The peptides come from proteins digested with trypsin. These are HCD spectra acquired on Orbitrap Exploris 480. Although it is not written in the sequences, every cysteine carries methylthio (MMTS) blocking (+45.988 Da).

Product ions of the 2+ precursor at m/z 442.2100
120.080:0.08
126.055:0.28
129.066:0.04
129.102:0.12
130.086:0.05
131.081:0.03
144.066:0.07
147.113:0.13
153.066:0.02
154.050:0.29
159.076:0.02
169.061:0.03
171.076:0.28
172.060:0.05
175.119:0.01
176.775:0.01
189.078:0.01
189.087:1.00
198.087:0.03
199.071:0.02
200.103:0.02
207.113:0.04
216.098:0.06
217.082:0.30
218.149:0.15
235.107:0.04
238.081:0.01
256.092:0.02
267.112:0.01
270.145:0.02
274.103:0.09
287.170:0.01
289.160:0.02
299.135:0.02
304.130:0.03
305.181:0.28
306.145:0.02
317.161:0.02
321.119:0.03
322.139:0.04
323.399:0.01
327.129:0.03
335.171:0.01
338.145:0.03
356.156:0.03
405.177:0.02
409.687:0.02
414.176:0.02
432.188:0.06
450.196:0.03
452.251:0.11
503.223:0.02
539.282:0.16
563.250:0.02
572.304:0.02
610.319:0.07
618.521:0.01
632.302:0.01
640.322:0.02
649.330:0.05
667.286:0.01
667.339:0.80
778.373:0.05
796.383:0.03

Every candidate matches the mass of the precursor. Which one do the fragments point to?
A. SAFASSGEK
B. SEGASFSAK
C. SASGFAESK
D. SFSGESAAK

Answer B: SEGASFSAK. Matched b and y fragment ions: 4 for A, 11 for B, 4 for C and 5 for D.

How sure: 99%
Identified fragments: 189.087 [a2], 667.339 [y7], 217.082 [b2], 305.181 [y3], 539.282 [y5], 218.149 [y2], 147.113 [y1], 129.102 [y1-H2O], 452.251 [y4], 274.103 [b3], 120.080 [imm. F], 610.319 [y6], 216.098 [internal-GAS], 130.086 [y1-NH3], 778.373 [y8-H2O], 649.330 [y7-H2O], 207.113 [internal-SF-CO], 322.139 [internal-SFS], 235.107 [internal-SF], 129.066 [internal-GA], 131.081 [internal-AS-CO], 198.087 [internal-GAS-H2O], 304.130 [internal-SFS-H2O], 796.383 [y8], 327.129 [b4-H2O], 159.076 [internal-AS], 199.071 [b2-H2O], 256.092 [b3-H2O], 270.145 [y5²⁺], 306.145 [internal-ASF], 287.170 [y3-H2O]